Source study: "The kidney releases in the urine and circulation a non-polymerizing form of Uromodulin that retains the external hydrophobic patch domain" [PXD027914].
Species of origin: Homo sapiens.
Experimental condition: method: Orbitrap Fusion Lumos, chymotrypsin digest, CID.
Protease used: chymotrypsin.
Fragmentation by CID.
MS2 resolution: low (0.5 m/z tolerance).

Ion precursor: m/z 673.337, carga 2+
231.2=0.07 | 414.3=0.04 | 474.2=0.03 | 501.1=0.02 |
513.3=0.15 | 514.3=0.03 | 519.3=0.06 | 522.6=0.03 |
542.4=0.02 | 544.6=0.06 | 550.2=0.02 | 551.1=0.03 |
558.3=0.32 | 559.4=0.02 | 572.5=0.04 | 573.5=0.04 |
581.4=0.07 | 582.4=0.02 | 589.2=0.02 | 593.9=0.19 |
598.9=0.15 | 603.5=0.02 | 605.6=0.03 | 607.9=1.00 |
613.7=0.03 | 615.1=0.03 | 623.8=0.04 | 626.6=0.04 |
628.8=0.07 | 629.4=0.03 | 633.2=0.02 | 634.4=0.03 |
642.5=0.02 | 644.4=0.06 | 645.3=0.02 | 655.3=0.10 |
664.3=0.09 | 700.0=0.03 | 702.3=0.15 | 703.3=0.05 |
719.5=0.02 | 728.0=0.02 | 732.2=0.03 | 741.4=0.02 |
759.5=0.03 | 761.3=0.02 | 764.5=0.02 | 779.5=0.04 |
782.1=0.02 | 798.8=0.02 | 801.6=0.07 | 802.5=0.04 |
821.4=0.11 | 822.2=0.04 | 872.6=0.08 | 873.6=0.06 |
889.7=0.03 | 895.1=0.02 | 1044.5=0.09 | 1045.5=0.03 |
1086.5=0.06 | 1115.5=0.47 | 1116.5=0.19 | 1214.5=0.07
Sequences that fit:
- DDGWDIKDVAVL (very strong)
PTMs: none | Molecular formula: C60H92N14O21 | Theoretical neutral mass: 1344.6561 Da | Bonds covered: 6 of 11 | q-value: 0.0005 | Protein match: CD5 antigen-like (CD5L, O43866) | Cleavage: one end was not made by the enzyme | Residues whose order the peaks leave open: D1-W4, K7-V9
Peak assignments: {"y2": 231.2, "b4": 474.2, "y10++ or b10++": 558.3, "b5": 589.2, "b11-H2O++": 598.9, "b11++": 607.9, "y6": 644.4, "y6 iso1": 645.3, "prec-H2O++": 664.3, "b6": 702.3, "b6 iso1": 703.3, "y8": 872.6, "b9": 1044.5, "b9 iso1": 1045.5, "b10 or y10": 1115.5, "b11": 1214.5}